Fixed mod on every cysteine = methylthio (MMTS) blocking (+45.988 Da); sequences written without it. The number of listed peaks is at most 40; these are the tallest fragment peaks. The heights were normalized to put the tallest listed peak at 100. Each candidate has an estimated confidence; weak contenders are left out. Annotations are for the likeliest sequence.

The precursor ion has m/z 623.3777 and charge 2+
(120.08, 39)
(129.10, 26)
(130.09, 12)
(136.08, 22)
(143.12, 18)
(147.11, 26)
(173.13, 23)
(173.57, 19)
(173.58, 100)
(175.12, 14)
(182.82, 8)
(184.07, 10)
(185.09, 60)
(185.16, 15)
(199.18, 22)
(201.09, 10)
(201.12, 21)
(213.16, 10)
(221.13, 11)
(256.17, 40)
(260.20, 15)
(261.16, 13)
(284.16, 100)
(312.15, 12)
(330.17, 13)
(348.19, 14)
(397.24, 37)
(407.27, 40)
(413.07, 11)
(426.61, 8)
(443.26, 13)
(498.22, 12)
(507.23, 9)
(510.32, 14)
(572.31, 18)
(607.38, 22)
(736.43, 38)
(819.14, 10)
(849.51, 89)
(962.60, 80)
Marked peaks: {"y1 +K": 147.11, "y2 +L": 260.20, "y3 +F": 407.27, "y5 +SI": 607.38, "y6 +E": 736.43, "y7 +L": 849.51, "y8 +I": 962.60, "b2 +[Acetyl]-AA": 185.09, "b3 +V": 284.16, "b4 +I": 397.24, "b5 +L": 510.32, "y1-H2O": 129.10, "y1-NH3": 130.09, "a3": 256.17, "int(SI-CO)": 173.13, "int(VI-CO)": 185.16, "int(SI)": 201.12, "int(VI)": 213.16, "int(IF)": 261.16, "int(SIF)": 348.19, "immonium F": 120.08}
Putative peptide: [Acetyl]-AAVILESIFLK
Assignment confidence: firm, 99%
Modifications: acetylation on the N-terminus | Intensity explained: 68% | Cleavages seen: 8 of 10 | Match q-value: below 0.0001 | Organism: Mus musculus | Precursor neutral mass: 1244.741 Da

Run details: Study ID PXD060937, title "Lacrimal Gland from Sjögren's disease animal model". Species of origin: Mus musculus. Experimental condition: material: lacrimal gland; strain: NOR/LtJ (NOD-derived); health: Sjögren's disease model (dry eye); time: 38 weeks of age; extract: urea lysate, S-Trap tryptic digest. Digestion: trypsin. The instrument was Orbitrap Fusion ETD, and the fragmentation method was HCD.